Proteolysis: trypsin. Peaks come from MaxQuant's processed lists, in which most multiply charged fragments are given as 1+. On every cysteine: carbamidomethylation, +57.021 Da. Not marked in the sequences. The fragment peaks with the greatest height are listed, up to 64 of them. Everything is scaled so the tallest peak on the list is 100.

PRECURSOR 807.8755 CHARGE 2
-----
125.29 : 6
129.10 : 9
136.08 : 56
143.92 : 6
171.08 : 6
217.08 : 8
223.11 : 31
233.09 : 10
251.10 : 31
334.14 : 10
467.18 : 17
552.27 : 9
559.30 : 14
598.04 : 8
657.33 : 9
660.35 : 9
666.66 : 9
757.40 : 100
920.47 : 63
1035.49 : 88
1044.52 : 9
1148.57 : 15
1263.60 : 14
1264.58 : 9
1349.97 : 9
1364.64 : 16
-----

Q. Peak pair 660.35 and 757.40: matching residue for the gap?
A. The peaks are 97.05 apart, matching proline (P) with residue mass 97.05.

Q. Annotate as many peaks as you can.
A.
- 559.30: y4
- 660.35: y5
- 757.40: y6
- 920.47: y7
- 1035.49: y8
- 1148.57: y9
- 1263.60: y10
- 1364.64: y11
- 251.10: b2
- 467.18: b4
- 129.10: y1-H2O
- 233.09: b2-H2O
- 334.14: b3-H2O
- 223.11: a2
- 217.08: int. TD
- 136.08: imm(Y)

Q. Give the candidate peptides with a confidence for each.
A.
1. YSTDIDYPTHFQK | confident, 99%

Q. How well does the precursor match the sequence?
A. Calculation gives m/z 807.8754, hence an error of +0.2 ppm.

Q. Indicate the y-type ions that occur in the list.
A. y4, y5, y6, y7, y8, y9, y10 and y11.

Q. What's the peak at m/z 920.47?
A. m/z 920.47 is assigned as y7, that is, the last 7 residues (YPTHFQK), charge 1+.

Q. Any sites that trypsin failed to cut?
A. No missed cleavages.